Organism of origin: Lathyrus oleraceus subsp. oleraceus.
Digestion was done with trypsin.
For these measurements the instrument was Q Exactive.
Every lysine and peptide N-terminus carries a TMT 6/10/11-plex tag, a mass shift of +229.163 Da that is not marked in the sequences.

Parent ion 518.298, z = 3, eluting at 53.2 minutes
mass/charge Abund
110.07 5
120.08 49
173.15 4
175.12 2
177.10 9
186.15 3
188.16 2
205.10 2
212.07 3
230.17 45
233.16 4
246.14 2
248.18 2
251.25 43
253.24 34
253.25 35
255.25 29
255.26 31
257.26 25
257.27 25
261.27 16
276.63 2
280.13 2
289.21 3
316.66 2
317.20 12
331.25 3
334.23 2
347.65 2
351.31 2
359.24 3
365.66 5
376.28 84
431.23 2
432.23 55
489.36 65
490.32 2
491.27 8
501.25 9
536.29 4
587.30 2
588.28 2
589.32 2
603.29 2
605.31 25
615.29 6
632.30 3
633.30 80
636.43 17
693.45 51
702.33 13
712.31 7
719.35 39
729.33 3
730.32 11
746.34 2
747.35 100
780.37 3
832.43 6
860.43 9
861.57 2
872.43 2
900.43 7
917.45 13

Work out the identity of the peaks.
747.35 b(5)
376.28 y(1)
633.30 b(4)
489.36 y(2)
432.23 b(2)
693.45 y(4)
120.08 imm(F)
230.17 cleaved tag
719.35 a(5)
605.31 a(4)
636.43 y(3)
917.45 b(7)
317.20 b(1)
730.32 b(5)-NH3
177.10 int. GF-CO
860.43 b(6)
501.25 b(3)-H2O
491.27 a(3)
900.43 b(7)-NH3
615.29 b(4)-H2O
832.43 a(6)
729.33 b(5)-H2O
289.21 a(1)
205.10 int. GF

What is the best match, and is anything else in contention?
SDSNNLGFLK, firm

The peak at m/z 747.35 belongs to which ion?
It is b(5) at m/z 747.35: the first 5 residues (SDSNN), charge 1+.